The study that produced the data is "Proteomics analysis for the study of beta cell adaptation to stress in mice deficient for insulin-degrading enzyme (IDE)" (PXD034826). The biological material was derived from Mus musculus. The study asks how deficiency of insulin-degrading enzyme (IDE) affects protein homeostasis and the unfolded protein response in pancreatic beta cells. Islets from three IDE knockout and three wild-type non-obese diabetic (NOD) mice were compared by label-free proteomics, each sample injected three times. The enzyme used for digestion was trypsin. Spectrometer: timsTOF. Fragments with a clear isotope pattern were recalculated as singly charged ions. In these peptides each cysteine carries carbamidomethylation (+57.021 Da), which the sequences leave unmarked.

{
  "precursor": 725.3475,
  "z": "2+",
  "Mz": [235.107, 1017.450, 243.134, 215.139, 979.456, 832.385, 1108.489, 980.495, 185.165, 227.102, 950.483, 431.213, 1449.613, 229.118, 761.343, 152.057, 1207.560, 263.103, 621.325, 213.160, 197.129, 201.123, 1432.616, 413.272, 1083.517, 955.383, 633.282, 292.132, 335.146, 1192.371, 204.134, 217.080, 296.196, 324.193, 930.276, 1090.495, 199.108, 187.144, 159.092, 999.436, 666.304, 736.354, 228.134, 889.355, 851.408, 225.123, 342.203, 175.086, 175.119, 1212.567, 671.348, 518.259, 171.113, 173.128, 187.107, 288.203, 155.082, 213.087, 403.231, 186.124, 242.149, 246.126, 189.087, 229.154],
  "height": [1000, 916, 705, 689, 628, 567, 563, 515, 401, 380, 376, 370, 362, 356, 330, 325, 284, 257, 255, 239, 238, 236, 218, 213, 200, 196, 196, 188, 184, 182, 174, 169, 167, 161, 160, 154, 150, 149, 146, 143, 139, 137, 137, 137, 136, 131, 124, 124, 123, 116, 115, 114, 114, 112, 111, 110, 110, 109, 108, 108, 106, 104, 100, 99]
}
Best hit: ELVEFAQDDDRL, secure, 99%
PTMs: none | Formula: C62H96N16O24 | Calculated mass: 1448.6783 Da | Bonds covered: 9 of 11 | Source protein: Clathrin interactor 1 (Clint1, Q99KN9) | Species: Mus musculus | Neutral mass: 1448.680 Da
Annotation: b2 243.134, a2 215.139, y8 979.456, y7 832.385, y9 1108.489, y6 761.343, y10 1207.560, y5 633.282, b3-H2O 324.193, b2-H2O 225.123, b3 342.203, b6-H2O 671.348, y4 518.259, y2 288.203, y3 403.231